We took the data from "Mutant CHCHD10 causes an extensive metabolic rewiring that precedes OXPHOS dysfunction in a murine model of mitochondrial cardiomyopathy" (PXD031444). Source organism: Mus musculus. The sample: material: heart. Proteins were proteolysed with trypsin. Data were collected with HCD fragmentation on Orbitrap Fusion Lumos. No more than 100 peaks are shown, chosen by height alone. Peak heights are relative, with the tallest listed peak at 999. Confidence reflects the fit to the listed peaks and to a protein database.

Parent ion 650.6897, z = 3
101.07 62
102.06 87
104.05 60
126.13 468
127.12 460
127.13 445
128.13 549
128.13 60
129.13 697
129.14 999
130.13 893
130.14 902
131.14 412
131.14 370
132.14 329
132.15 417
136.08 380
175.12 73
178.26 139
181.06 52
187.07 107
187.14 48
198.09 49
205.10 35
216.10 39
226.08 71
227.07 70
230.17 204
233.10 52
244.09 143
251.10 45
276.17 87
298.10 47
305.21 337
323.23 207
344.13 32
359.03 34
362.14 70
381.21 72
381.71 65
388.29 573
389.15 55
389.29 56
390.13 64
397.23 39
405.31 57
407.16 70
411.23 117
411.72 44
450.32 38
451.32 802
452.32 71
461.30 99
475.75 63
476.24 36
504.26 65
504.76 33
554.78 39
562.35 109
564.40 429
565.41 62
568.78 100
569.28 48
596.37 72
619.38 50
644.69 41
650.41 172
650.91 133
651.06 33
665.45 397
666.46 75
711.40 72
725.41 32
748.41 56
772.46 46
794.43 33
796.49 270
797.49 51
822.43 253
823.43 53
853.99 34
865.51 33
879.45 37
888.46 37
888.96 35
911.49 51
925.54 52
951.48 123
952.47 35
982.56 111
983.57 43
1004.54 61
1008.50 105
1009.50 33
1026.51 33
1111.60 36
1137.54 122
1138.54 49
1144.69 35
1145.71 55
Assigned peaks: 451.32 (y1 +K[TMTpro]), 564.40 (y2 +L), 665.45 (y3 +T), 796.49 (y4 +M), 925.54 (y5 +E), 982.56 (y6 +G), 1111.60 (y7 +E), 772.46 (y8(2+) +K[TMTpro]), 853.99 (y9(2+) +Y), 244.09 (b2 +QD), 407.16 (b3 +Y), 226.08 (b2-H2O), 227.07 (b2-NH3), 389.15 (b3-H2O), 390.13 (b3-NH3), 822.43 (b4-NH3), 411.23 (b4-H2O(2+)), 411.72 (b4-NH3(2+)), 951.48 (b5-NH3), 475.75 (b5-H2O(2+)), 476.24 (b5-NH3(2+)), 1008.50 (b6-NH3), 504.26 (b6-H2O(2+)), 1137.54 (b7-NH3), 568.78 (b7-H2O(2+)), 101.07 (a1), 216.10 (a2), 644.69 (p-H2O(3+)), 187.07 (int(EG)), 205.10 (int(MT-CO)), 233.10 (int(MT)), 562.35 (int(K[TMTpro]E)), 596.37 (int(YK[TMTpro])), 619.38 (int(K[TMTpro]EG)), 711.40 (int(DYK[TMTpro])), 725.41 (int(YK[TMTpro]E)), 748.41 (int(K[TMTpro]EGE)), 102.06 (immonium E), 104.05 (immonium M), 136.08 (immonium Y), 305.21 (intact tag), 126.13 (reporter ion), 127.12 (reporter ion), 127.13 (reporter ion), 128.13 (reporter ion), 128.13 (reporter ion), 129.13 (reporter ion), 129.14 (reporter ion), 130.13 (reporter ion), 130.14 (reporter ion), 131.14 (reporter ion), 131.14 (reporter ion), 132.14 (reporter ion), 132.15 (reporter ion), 452.32 (y1 isotope), 504.76 (b6-H2O(2+) isotope), 565.41 (y2 isotope), 569.28 (b7-H2O(2+) isotope), 666.46 (y3 isotope), 797.49 (y4 isotope), 823.43 (b4-NH3 isotope), 952.47 (b5-NH3 isotope), 1009.50 (b6-NH3 isotope), 1138.54 (b7-NH3 isotope)
Candidates, best first:
  QDYK[TMTpro]EGEMTLK[TMTpro] [99%]
Elemental formula: C73[13C]14H142N16[15N]4O27S; Mass error: +2.4 ppm; Matched intensity: 81%; Taxon: Mus musculus; Neutral mass: 1949.047 Da; Residues the ladder does not order: Q1-D2